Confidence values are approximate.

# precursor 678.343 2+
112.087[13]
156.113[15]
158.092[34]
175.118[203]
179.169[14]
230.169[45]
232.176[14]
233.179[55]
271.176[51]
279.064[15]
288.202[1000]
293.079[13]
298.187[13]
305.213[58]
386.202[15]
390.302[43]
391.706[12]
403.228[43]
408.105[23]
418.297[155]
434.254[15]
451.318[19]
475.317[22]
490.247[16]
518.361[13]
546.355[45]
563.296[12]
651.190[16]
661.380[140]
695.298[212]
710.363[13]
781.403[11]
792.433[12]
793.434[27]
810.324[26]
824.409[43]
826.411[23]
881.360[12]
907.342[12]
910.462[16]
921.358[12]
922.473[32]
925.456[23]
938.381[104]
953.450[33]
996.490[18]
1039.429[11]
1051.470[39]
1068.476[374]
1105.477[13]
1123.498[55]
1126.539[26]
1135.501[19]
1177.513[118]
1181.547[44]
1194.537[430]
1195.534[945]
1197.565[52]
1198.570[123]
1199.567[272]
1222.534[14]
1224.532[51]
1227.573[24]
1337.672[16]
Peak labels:
ion	m/z
y1	175.118
y2	288.202
y3	403.228
y5	695.298
y6	810.324
y7	881.360
y8	938.381
b1	418.297
b2	475.317
b3	546.355
b4	661.380
b5	824.409
b6	953.450
b7	1068.476
y1-NH3	158.092
y2-NH3	271.176
y3-NH3	386.202
y8-NH3	921.358
a1	390.302
a3	518.361
a6	925.456
internal DM(diox)	279.064
internal M(diox)E	293.079
internal DM(diox)E	408.105
Imm-R-NH3	112.087
cleaved tag	305.213
Top candidate: (tmtpro)-LGADM(diox)EDLR 0.90
Modifications: a TMTpro tag on the N-terminus and dioxidation on M5; Formula: C49[13C]7H95N13[15N]2O21S; Calculated mass: 1354.6723 Da; Bond coverage: 8 of 8; Taxon: Mus musculus

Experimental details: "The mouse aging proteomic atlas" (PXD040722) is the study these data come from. Sample: Mus musculus. Conditions of this sample: strain: C57BL/6J; genotype: wild type; mixed in run: ages 6, 15, 24 and 30 months. Cleaved with trypsin. What were the spectra measured on? Orbitrap Fusion Lumos.